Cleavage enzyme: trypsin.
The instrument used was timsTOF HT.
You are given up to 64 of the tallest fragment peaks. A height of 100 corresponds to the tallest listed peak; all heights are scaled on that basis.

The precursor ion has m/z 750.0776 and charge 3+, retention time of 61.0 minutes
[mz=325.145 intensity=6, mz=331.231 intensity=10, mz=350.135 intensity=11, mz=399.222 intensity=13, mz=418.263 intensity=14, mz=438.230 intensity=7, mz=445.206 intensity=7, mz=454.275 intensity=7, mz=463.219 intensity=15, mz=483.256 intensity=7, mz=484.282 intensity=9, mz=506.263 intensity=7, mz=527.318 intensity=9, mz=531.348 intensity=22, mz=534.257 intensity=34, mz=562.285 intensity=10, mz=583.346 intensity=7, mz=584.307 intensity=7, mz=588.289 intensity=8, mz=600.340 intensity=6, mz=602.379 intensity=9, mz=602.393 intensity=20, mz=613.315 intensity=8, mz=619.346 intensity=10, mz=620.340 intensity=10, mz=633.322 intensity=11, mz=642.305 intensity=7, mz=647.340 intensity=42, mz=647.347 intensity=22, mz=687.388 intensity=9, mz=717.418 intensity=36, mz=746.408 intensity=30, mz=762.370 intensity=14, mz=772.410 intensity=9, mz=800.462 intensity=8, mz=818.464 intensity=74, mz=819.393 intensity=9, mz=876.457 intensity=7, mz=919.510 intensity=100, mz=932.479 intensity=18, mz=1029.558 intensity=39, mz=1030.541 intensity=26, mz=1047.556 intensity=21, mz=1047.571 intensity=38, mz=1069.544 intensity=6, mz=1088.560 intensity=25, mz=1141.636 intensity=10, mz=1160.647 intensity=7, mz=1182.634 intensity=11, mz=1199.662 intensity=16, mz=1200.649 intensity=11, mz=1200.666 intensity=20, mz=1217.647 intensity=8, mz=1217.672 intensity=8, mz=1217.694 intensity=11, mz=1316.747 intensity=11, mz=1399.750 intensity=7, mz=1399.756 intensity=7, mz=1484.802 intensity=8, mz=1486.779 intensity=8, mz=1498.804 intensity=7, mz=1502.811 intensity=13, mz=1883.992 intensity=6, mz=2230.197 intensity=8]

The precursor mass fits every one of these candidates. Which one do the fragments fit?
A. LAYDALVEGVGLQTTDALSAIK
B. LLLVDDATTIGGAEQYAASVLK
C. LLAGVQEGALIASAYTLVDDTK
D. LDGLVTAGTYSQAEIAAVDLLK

A: LAYDALVEGVGLQTTDALSAIK. The b and y ion matches total 19 for A, 0 for B, 0 for C and 1 for D.

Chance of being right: 99%
Annotated peaks: 331.231 (y3 +AIK), 418.263 (y4 +S), 531.348 (y5 +L), 602.393 (y6 +A), 717.418 (y7 +D), 818.464 (y8 +T), 919.510 (y9 +T), 1047.571 (y10 +Q), 1160.647 (y11 +L), 1217.672 (y12 +G), 1316.747 (y13 +V), 687.388 (y14(2+) +G), 1502.811 (y15 +E), 463.219 (b4), 534.257 (b5 +A), 647.340 (b6 +L), 746.408 (b7 +V), 932.479 (b9 +EG), 1088.560 (b11 +VG), 800.462 (y8-H2O), 1029.558 (y10-H2O), 1030.541 (y10-NH3), 1199.662 (y12-H2O), 1200.649 (y12-NH3), 600.340 (y12-H2O(2+)), 1484.802 (y15-H2O), 1883.992 (y19-NH3), 445.206 (b4-H2O), 506.263 (a5), 619.346 (a6), 350.135 (AYD internal), 399.222 (DALV internal), 1200.666 (y12-H2O+i)